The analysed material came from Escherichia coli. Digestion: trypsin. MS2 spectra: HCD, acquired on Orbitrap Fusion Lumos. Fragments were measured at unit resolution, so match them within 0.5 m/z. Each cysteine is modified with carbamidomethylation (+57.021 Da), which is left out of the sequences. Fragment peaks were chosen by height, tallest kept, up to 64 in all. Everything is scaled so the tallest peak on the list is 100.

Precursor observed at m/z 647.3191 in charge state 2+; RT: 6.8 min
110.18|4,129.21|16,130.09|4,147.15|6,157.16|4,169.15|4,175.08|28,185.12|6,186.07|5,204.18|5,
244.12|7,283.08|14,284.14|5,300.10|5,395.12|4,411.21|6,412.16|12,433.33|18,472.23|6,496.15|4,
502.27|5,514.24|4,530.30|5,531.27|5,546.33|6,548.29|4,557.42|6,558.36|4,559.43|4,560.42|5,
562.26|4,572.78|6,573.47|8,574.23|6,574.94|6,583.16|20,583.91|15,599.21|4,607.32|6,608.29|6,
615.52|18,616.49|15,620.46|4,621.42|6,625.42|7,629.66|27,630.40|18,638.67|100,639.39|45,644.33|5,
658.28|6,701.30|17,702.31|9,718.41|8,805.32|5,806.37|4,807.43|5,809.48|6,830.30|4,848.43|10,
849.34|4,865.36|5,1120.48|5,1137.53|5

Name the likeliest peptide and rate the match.
QGNEFGATTGRR
Estimated confidence: 0.99

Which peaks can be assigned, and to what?
175.08	y1
718.41	y7
865.36	y8
433.33	y8(2+)
583.16	y11(2+)
300.10	b3
805.32	b8
157.16	y1-H2O
472.23	y4-NH3
644.33	y6-NH3
701.30	y7-NH3
848.43	y8-NH3
169.15	b2-NH3
283.08	b3-NH3
411.21	b4-H2O
412.16	b4-NH3
548.29	a5
638.67	parent-H2O(2+)
702.31	y7-NH3 M+1
849.34	y8-NH3 M+1

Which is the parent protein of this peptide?
Adenylosuccinate synthetase (purA, P0A7D6), residues 294 to 305.

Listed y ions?
y1, y7, y8 and y11.

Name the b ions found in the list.
b3 and b8.